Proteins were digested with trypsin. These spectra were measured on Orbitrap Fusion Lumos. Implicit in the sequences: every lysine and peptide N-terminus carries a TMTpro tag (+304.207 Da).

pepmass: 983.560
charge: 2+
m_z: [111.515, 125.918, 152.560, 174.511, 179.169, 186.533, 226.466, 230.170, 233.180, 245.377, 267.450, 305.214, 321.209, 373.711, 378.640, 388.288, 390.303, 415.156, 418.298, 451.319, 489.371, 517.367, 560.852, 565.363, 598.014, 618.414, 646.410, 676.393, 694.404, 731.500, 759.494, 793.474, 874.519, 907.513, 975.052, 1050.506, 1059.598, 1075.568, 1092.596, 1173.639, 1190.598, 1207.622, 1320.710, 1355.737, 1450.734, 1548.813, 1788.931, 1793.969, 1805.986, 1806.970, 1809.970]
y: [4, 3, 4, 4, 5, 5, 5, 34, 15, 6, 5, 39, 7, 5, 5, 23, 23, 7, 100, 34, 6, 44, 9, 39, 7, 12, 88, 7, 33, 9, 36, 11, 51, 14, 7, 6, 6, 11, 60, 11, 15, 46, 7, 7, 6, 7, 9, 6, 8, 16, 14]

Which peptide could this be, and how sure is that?
LVEIN(+0.98)GQNVENK
Est. probability: 99%

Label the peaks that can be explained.
intact tag at 305.214, a1 at 390.303, int(N(+0.98)GQN) at 415.156, b1 at 418.298, y1 at 451.319, a2 at 489.371, b2 at 517.367, y2 at 565.363, a3 at 618.414, b3 at 646.410, y3-H2O at 676.393, y3 at 694.404, a4 at 731.500, b4 at 759.494, y4 at 793.474, b5 at 874.519, y5 at 907.513, precursor-NH3++ at 975.052, b7 at 1059.598, y7-NH3 at 1075.568, y7 at 1092.596, b8 at 1173.639, y8-NH3 at 1190.598, y8 at 1207.622, y9 at 1320.710, y11 at 1548.813